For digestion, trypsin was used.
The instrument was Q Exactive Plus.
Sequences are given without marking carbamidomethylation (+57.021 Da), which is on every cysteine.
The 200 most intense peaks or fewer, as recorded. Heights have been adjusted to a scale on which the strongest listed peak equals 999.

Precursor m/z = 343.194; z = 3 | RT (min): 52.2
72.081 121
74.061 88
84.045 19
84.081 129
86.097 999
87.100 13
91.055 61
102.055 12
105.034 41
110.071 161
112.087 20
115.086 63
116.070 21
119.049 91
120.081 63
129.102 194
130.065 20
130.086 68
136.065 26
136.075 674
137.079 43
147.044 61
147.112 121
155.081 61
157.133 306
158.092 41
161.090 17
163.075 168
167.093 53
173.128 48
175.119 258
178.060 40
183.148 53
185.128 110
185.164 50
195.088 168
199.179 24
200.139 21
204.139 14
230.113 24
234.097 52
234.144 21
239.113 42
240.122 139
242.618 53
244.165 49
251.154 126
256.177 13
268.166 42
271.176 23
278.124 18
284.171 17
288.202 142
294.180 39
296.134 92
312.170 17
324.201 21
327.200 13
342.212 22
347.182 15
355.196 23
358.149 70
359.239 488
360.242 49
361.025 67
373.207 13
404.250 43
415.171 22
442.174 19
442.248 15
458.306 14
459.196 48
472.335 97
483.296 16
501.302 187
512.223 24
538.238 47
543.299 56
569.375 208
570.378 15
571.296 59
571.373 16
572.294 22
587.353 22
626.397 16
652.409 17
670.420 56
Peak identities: y(1) (175.12), y(2) (288.20), y(3) (359.24), y(5) (569.38), y(6) (670.42), b(3) (358.15), b(4) (459.20), y(1)-NH3 (158.09), y(2)-NH3 (271.18), y(6)-H2O (652.41), y(6)-NH3++ (327.20), b(5)-H2O (538.24), int. LA-CO (157.13), int. GH-CO (167.09), int. LA (185.13), int. GH (195.09), int. HT (239.11), int. GHT-H2O (278.12), int. GHT (296.13), immonium T (74.06), immonium L/I (86.10), immonium H (110.07), immonium R-NH3 (112.09), immonium Y (136.08), immonium L/I isotope (87.10), immonium Y isotope (137.08), y(3) isotope (360.24), y(5) isotope (570.38)
Plausible peptides:
1. YGHTPLAIR (prob. 99%)
Chemical formula: C47H74N14O12
Theoretical neutral mass: 1026.5611 Da
Intensity explained: 59%
Cleavages seen: 5 of 8
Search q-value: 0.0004
From protein: DNA replication licensing factor MCM4 (PBANKA_1415600, A0A509AQA8)
Protein positions: 73-81
Measured neutral mass: 1026.560 Da
Order taken from the database: Y1-H3, P5-L6